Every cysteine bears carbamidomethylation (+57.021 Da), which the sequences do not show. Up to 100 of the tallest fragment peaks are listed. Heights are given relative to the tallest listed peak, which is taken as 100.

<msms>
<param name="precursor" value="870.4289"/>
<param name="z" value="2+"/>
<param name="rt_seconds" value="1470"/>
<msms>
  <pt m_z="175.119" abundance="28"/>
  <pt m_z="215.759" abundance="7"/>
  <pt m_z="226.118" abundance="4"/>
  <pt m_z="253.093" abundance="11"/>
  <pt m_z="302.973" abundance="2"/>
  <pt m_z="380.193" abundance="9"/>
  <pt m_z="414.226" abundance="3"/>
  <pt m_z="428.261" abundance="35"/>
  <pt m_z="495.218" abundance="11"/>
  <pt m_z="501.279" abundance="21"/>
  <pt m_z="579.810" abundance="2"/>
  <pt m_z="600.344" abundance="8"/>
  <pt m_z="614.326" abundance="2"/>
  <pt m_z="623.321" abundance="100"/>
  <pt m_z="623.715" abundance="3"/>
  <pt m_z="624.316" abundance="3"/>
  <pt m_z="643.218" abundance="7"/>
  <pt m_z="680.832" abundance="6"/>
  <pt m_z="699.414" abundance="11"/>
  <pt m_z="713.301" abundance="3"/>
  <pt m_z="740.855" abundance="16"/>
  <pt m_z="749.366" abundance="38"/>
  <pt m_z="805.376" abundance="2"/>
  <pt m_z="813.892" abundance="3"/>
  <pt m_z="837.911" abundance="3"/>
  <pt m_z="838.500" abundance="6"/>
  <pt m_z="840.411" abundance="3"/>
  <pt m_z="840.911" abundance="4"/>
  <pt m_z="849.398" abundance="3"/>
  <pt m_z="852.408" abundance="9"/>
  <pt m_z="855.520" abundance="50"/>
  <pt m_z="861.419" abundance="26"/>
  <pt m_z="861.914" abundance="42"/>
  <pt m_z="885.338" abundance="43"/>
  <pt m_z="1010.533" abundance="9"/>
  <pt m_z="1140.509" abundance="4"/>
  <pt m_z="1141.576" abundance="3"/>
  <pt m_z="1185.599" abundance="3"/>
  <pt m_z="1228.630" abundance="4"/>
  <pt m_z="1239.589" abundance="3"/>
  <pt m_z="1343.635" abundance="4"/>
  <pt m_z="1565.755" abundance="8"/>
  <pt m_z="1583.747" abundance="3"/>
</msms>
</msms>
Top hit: IEHDSMGDVRVPASAR (confident)
Mods: none; Formula: C71H118N24O25S; Calculated monoisotopic mass: 1738.8421 Da; Precursor mass error: +0.7 ppm; Cleavages seen: 10 of 15; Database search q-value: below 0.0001; From protein: Fumarate hydratase class II (fumC, Q0RCP9); Order not fixed by the main ion series: G7-D8, V9-R10, P12-A15
What each peak is: 175.119 = y1, 501.279 = y5, 600.344 = y6, 855.520 = y8, 428.261 = y8++, 579.810 = y11++, 623.321 = y12++, 680.832 = y13++, 749.366 = y14++, 813.892 = y15++, 380.193 = b3, 495.218 = b4, 713.301 = b6, 885.338 = b8, 1140.509 = b10, 1239.589 = b11, 1565.755 = b15, 838.500 = y8-NH3, 1010.533 = y10-NH3, 1141.576 = y11-NH3, 1228.630 = y12-NH3, 614.326 = y12-H2O++, 1343.635 = y13-NH3, 740.855 = y14-NH3++, 805.376 = y15-NH3++, 861.419 = parent-H2O++, 861.914 = parent-NH3++, 253.093 = internal HD

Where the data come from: Source organism: Frankia alni ACN14a. Conditions of this sample: strain: ACN14a. Proteins were digested with trypsin. MS/MS acquired on Q Exactive.